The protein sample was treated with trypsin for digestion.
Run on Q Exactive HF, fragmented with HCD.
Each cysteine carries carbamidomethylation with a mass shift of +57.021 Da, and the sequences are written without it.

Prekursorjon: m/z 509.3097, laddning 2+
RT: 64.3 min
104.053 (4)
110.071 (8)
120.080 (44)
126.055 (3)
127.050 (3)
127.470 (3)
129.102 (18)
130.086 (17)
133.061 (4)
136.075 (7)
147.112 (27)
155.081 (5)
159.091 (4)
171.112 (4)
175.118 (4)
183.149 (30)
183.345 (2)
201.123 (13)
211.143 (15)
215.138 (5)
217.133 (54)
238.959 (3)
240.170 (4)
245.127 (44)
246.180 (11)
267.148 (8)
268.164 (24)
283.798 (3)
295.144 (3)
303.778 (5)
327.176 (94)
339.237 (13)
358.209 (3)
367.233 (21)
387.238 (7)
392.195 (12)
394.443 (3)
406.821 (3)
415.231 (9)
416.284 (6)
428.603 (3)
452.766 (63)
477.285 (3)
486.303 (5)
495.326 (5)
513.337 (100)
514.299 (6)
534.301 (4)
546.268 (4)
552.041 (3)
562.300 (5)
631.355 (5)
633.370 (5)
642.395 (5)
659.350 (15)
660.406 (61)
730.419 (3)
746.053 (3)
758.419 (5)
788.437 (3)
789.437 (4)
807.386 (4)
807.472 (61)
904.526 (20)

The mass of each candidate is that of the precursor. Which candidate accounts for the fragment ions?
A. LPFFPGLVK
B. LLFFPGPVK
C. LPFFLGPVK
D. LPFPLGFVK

A
Count of matched b and y ions: 11 for A, 4 for B, 9 for C and 8 for D.

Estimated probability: 99%
Peak annotations: imm(F) 120.08; y1-H2O 129.10; y1-NH3 130.09; y1 147.11; internal PG 155.08; internal GL 171.11; a2 183.15; b2 211.14; internal PF-CO 217.13; internal PF 245.13; y2 246.18; internal FF-CO 267.15; internal PGL 268.16; internal FF 295.14; b3 358.21; internal PGLV 367.23; internal PFF 392.20; internal FPGL 415.23; y4 416.28; y8(2+) 452.77; y5 513.34; internal PFFPG 546.27; a6 631.36; b6 659.35; y6 660.41; y7 807.47; y8 904.53